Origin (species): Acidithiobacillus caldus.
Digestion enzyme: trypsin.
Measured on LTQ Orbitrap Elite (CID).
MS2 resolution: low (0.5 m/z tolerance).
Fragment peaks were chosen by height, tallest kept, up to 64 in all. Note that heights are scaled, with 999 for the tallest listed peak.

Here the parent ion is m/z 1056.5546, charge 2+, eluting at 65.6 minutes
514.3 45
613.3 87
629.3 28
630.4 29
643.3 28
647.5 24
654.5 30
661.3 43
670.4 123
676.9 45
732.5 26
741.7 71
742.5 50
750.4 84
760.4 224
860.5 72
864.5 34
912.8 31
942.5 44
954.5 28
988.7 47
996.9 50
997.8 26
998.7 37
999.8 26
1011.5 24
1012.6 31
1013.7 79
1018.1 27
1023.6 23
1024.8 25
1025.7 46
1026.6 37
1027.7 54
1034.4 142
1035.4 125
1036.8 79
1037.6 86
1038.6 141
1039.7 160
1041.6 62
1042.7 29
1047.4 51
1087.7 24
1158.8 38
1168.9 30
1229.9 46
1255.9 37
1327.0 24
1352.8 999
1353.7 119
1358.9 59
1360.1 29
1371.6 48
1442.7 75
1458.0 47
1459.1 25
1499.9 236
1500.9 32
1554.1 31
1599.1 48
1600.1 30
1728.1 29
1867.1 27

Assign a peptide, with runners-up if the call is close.
DIGVEVFPSDPSQAPLTIAR
Certainty: near certain
Other contenders: none

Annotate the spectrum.
* 514.3 = b5
* 613.3 = b6
* 670.4 = y6
* 676.9 = y13++
* 732.5 = a7
* 750.4 = y14++
* 760.4 = b7
* 864.5 = y16++
* 942.5 = y18++
* 1041.6 = b10-H2O
* 1042.7 = b10-H2O 13C
* 1255.9 = y12
* 1352.8 = y13
* 1371.6 = b13
* 1442.7 = b14
* 1499.9 = y14
* 1500.9 = y14 13C
* 1599.1 = y15
* 1600.1 = y15 13C
* 1728.1 = y16

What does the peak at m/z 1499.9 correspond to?
The ion y14 accounts for m/z 1499.9: the last 14 residues (FPSDPSQAPLTIAR), charge 1+.

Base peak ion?
That's y13 at m/z 1352.8, in other words the last 13 residues (PSDPSQAPLTIAR), charge 1+.

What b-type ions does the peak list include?
b5, b6, b7, b13 and b14.

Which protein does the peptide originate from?
Signal recognition particle protein (ffh, A0A1E7YLP2), residues 154 to 173.